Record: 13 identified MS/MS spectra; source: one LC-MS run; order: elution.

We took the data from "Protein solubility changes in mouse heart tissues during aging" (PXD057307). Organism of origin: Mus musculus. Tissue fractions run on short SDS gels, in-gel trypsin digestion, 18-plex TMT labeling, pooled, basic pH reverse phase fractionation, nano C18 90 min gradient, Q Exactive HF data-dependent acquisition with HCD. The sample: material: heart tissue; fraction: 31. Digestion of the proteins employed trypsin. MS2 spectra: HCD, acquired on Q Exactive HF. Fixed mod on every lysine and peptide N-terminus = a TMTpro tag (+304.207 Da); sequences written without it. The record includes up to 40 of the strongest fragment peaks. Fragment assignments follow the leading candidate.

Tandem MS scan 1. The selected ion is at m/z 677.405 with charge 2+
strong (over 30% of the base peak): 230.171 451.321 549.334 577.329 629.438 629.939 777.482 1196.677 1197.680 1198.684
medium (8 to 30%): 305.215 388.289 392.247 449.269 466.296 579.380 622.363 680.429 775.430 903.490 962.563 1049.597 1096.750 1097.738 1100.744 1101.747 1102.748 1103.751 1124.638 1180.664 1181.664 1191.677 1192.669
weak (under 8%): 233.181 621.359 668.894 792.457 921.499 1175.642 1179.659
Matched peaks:
- y1, 451.321
- y2, 579.380
- y3, 680.429
- y4, 777.482
- y6, 962.563
- b1, 392.247
- b2, 449.269
- b3, 577.329
- b5, 775.430
- b6, 903.490
- a3, 549.334
- p-NH3++, 668.894
- whole tag, 305.215
Call: SGQPTQK
Est. probability: 0.99

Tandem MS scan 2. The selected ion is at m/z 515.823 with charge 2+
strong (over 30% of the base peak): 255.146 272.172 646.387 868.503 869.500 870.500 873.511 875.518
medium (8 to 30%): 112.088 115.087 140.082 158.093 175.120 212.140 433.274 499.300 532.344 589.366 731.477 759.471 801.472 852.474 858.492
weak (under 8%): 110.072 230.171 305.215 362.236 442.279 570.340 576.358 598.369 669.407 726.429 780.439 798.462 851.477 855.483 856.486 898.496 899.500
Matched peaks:
- y1, 175.120
- y2, 272.172
- y4, 442.279
- y5, 499.300
- y6, 598.369
- y7, 669.407
- b1, 362.236
- b2, 433.274
- b3, 532.344
- b4, 589.366
- b5, 646.387
- b6, 759.471
- y1-NH3, 158.093
- y2-NH3, 255.146
- a6, 731.477
- imm R-NH3, 112.088
- whole tag, 305.215
Call: GAVGGLPR
Est. probability: 0.99

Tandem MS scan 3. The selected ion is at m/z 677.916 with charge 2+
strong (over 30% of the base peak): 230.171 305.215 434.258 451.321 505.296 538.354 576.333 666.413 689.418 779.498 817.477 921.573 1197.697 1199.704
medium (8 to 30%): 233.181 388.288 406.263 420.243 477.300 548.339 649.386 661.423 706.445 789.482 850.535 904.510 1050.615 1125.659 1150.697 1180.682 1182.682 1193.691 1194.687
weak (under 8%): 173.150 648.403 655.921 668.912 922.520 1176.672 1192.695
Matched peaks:
- y1, 451.321
- y2, 538.354
- y3, 666.413
- y4, 779.498
- y5, 850.535
- y6, 921.573
- b1, 434.258
- b2, 505.296
- b3, 576.333
- b4, 689.418
- b5, 817.477
- b6, 904.510
- y3-H2O, 648.403
- y3-NH3, 649.386
- a1, 406.263
- a2, 477.300
- a3, 548.339
- a4, 661.423
- a5, 789.482
- p-H2O++, 668.912
- whole tag, 305.215
Call: EAALQSK
Est. probability: 0.99

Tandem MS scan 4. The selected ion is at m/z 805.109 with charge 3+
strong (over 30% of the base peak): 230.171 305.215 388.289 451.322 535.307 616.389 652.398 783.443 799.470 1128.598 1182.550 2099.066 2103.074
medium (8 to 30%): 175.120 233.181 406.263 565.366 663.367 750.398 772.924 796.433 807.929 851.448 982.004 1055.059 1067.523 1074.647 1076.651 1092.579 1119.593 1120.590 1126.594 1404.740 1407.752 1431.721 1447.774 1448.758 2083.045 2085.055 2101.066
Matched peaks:
- y1, 451.322
- y2, 565.366
- y3, 652.398
- y4, 799.470
- y5++, 616.389
- b1, 406.263
- b2, 535.307
- b3, 663.367
- b4, 750.398
- b5, 851.448
- b7, 1067.523
- b8, 1182.550
- b9++, 807.929
- b12++, 982.004
- whole tag, 305.215
Call: TEQSTSEDKFSNK
Est. probability: 0.99

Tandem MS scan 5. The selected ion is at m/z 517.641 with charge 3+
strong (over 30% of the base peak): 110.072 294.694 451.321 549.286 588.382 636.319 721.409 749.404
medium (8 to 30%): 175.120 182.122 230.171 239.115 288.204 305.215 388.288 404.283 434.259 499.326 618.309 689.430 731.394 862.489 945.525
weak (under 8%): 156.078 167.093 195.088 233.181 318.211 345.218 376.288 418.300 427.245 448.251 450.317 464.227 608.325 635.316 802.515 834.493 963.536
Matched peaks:
- y1, 451.321
- y2, 588.382
- y2++, 294.694
- y3, 689.430
- y3++, 345.218
- y4, 802.515
- b1, 434.259
- b2, 549.286
- b3, 636.319
- b4, 749.404
- b5, 862.489
- b6, 963.536
- b3-H2O, 618.309
- b4-H2O, 731.394
- b6-H2O, 945.525
- a3, 608.325
- a4, 721.409
- a5, 834.493
- internal TH, 239.115
- imm H, 110.072
- whole tag, 305.215
Call: EDSLLTHK
Est. probability: 0.99

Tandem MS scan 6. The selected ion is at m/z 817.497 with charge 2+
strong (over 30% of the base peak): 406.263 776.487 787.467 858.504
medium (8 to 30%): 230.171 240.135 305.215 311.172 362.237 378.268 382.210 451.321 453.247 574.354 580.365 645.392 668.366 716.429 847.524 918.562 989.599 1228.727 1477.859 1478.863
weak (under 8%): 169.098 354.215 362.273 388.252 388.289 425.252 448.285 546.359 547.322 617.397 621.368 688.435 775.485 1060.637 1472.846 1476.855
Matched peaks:
- y1, 451.321
- y2, 580.365
- y4, 776.487
- y5, 847.524
- y6, 918.562
- y7, 989.599
- y8, 1060.637
- y10, 1228.727
- b1, 406.263
- b3, 574.354
- b4, 645.392
- b5, 716.429
- b6, 787.467
- b7, 858.504
- a1, 378.268
- a3, 546.359
- a4, 617.397
- a5, 688.435
- internal PA, 169.098
- internal PAA, 240.135
- internal PAAA, 311.172
- internal PAAAA, 382.210
- internal PAAAAA, 453.247
- whole tag, 305.215
Call: TPAAAAAPVEK
Est. probability: 0.99

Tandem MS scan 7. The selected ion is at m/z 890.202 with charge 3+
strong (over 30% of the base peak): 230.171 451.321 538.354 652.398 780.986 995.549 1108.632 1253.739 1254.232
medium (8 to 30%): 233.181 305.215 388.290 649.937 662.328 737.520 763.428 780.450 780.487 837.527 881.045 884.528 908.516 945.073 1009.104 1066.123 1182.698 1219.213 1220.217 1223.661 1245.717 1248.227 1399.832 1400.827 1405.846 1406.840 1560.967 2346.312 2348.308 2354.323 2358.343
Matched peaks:
- y1, 451.321
- y2, 538.354
- y3, 652.398
- y4, 780.450
- y5, 908.516
- y6, 995.549
- y7, 1108.632
- y8, 1223.661
- b1, 737.520
- b3++, 649.937
- b5, 1560.967
- b5++, 780.986
- b6++, 837.527
- b7++, 881.045
- b8++, 945.073
- b9++, 1009.104
- b10++, 1066.123
- y4-NH3, 763.428
- p-NH3+++, 884.528
- whole tag, 305.215
Call: KKEFDISQQNSK
Est. probability: 0.99

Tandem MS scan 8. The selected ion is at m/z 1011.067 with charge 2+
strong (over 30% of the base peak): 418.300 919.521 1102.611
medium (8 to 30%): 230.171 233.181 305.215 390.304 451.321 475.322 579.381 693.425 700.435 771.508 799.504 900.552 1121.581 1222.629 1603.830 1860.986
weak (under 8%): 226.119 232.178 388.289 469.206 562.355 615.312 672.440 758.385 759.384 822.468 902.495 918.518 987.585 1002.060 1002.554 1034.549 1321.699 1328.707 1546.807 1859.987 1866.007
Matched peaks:
- y1, 451.321
- y2, 579.381
- y3, 693.425
- y4, 822.468
- y5, 919.521
- y6, 1034.549
- y7, 1121.581
- y8, 1222.629
- y9, 1321.699
- y11, 1546.807
- y12, 1603.830
- b1, 418.300
- b2, 475.322
- b4, 700.435
- b5, 799.504
- b6, 900.552
- b7, 987.585
- b8, 1102.611
- b10, 1328.707
- y2-NH3, 562.355
- y5-NH3, 902.495
- a1, 390.304
- a4, 672.440
- a5, 771.508
- p-H2O++, 1002.060
- p-NH3++, 1002.554
- internal PQ, 226.119
- internal PENQ, 469.206
- whole tag, 305.215
Call: LGPQVTSDPENQK
Est. probability: 0.99

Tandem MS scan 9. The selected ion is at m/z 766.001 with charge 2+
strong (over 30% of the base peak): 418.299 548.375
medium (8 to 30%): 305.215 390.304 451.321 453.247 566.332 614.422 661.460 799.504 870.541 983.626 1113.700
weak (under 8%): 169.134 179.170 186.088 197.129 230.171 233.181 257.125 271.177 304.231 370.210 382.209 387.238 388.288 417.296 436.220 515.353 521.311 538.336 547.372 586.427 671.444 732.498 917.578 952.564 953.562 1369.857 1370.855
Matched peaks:
- y1, 451.321
- y2, 548.375
- y3, 661.460
- y4, 732.498
- y6, 917.578
- y8, 1113.700
- b1, 418.299
- b2, 515.353
- b3, 614.422
- b4, 671.444
- b5, 799.504
- b6, 870.541
- b7, 983.626
- a1, 390.304
- a3, 586.427
- internal PV-CO, 169.134
- internal GQ, 186.088
- internal PV, 197.129
- internal GQA, 257.125
- internal GQAL, 370.210
- internal PVGQ, 382.209
- internal PVGQA, 453.247
- internal PVGQAL, 566.332
- whole tag, 305.215
Call: LPVGQALPK
Est. probability: 0.99

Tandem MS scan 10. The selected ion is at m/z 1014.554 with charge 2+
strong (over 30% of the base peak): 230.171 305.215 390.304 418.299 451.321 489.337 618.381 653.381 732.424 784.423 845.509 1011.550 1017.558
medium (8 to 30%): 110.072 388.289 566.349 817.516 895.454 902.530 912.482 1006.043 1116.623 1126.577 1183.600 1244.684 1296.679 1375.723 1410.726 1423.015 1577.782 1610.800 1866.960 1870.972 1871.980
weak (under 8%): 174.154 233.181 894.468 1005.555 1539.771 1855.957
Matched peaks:
- y1, 451.321
- y2, 566.349
- y3, 653.381
- y4, 784.423
- y5, 912.482
- y6, 1011.550
- y7, 1126.577
- y8, 1183.600
- y9, 1296.679
- y10, 1410.726
- y11, 1539.771
- y12, 1610.800
- b1, 418.299
- b2, 489.337
- b3, 618.381
- b4, 732.424
- b5, 845.509
- b6, 902.530
- b7, 1017.558
- b8, 1116.623
- b9, 1244.684
- b10, 1375.723
- b12, 1577.782
- y5-H2O, 894.468
- y5-NH3, 895.454
- a1, 390.304
- a5, 817.516
- p-H2O++, 1005.555
- p-NH3++, 1006.043
- whole tag, 305.215
Call: IAENLGDVQMSDK
Est. probability: 0.99

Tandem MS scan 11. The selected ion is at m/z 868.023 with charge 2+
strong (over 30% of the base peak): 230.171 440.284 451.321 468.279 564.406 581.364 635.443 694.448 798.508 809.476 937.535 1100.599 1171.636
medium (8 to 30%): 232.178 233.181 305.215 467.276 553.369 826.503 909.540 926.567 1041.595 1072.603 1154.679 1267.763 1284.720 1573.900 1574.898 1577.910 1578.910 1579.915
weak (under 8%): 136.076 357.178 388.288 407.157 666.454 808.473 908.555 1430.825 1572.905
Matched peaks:
- y1, 451.321
- y2, 564.406
- y3, 635.443
- y4, 798.508
- y5, 926.567
- y6, 1041.595
- y7, 1154.679
- y8, 1267.763
- b1, 468.279
- b2, 581.364
- b3, 694.448
- b4, 809.476
- b5, 937.535
- b6, 1100.599
- b7, 1171.636
- b8, 1284.720
- y5-NH3, 909.540
- a1, 440.284
- a2, 553.369
- a3, 666.454
- a6, 1072.603
- internal LDQ, 357.178
- internal DQY, 407.157
- imm Y, 136.076
- whole tag, 305.215
Call: YLLDQYALK
Est. probability: 0.99

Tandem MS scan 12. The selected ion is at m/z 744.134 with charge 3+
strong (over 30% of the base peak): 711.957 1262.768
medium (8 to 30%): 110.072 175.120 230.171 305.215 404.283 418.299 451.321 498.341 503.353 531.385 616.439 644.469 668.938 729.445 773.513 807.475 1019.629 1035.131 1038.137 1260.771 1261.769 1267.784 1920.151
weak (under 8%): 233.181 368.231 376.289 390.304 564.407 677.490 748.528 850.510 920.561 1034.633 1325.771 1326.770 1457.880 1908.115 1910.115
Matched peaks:
- y1, 451.321
- y2, 564.407
- y3, 677.490
- y4, 748.528
- y10, 1457.880
- y10++, 729.445
- y12++, 850.510
- b1, 418.299
- b2, 531.385
- b3, 644.469
- b4, 773.513
- a1, 390.304
- whole tag, 305.215
Call: LILEPNNRDIALLK
Est. probability: 0.99

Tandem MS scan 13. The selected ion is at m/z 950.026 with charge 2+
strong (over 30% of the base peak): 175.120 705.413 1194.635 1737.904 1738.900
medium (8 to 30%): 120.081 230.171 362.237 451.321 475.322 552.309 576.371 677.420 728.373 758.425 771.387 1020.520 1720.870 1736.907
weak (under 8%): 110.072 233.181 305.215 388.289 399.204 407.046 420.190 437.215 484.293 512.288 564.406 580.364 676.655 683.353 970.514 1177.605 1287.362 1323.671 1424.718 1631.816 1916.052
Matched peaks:
- y1, 175.120
- y3, 437.215
- y5, 683.353
- y10, 1194.635
- y11, 1323.671
- y12, 1424.718
- b1, 362.237
- b2, 475.322
- b3, 576.371
- b4, 705.413
- y3-NH3, 420.190
- y10-NH3, 1177.605
- a4, 677.420
- internal PPFG, 399.204
- internal PPFGI, 512.288
- imm F, 120.081
- whole tag, 305.215
Call: GITEPPFGIFVFDR
Est. probability: 0.99